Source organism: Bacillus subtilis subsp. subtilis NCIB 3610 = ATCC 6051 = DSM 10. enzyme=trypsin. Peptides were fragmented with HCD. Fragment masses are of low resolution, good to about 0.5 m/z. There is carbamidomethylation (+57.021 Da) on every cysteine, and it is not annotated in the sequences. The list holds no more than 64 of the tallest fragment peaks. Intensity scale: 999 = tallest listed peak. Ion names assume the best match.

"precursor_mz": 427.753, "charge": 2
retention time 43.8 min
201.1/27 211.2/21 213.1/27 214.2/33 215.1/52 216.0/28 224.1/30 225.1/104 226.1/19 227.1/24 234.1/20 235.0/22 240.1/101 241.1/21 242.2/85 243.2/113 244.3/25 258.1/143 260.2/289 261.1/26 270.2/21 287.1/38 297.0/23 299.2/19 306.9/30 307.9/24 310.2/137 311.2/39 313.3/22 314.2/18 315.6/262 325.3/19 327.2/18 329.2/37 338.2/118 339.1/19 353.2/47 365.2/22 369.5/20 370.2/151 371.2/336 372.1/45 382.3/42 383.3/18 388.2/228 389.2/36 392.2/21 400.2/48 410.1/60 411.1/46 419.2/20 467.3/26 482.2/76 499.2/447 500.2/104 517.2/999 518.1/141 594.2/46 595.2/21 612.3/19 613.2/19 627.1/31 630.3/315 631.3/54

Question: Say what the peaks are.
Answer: 517.2 y4, 371.2 y3-NH3, 630.3 y5, 260.2 y2, 315.6 y5²⁺, 388.2 y3, 370.2 y3-H2O, 518.1 y4 M+1, 310.2 a3, 338.2 b3, 243.2 y2-NH3, 225.1 b2, 242.2 y2-H2O, 631.3 y5 M+1, 372.1 y3-NH3 M+1, 389.2 y3 M+1, 467.3 b4

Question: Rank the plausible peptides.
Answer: [Gln->pyro-Glu]-QLIEQLK (99%)

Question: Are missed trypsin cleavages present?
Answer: Zero missed sites.